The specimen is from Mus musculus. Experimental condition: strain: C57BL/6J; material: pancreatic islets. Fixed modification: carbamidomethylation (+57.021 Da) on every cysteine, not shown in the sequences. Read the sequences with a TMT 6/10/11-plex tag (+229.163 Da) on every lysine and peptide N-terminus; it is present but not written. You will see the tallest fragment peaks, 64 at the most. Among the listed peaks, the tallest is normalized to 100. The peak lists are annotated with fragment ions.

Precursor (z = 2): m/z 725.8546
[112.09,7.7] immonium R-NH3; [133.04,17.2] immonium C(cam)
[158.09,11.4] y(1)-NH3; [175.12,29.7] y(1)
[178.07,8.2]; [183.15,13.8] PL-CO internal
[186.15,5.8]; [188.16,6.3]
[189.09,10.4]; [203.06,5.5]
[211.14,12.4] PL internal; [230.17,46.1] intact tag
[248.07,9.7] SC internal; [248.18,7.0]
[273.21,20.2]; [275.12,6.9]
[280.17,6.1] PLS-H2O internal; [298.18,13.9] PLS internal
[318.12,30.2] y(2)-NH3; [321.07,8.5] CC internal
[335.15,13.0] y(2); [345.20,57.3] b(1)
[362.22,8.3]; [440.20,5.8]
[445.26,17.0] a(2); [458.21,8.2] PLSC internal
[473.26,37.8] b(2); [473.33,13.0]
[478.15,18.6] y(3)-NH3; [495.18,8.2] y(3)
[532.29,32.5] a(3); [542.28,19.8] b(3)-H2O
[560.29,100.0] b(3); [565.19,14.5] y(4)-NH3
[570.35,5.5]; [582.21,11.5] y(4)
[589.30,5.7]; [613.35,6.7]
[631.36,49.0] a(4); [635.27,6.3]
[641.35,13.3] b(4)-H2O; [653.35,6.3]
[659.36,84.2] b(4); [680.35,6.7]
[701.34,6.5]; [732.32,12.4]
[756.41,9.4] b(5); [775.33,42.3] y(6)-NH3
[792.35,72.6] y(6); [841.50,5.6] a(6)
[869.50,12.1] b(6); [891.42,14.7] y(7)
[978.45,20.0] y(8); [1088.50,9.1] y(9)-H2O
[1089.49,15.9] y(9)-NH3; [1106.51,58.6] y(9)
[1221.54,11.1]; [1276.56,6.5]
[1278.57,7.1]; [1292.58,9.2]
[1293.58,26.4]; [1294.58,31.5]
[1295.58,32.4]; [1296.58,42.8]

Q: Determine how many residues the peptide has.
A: Residue count: 10.

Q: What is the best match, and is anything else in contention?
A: N[Deamidated]QSVPLSCCR
Match probability: 0.99

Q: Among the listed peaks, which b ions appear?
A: b1, b2, b3, b4, b5 and b6.

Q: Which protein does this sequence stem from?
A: Tetraspanin-3 (Tspan3, Q9QY33), residues 167 to 176.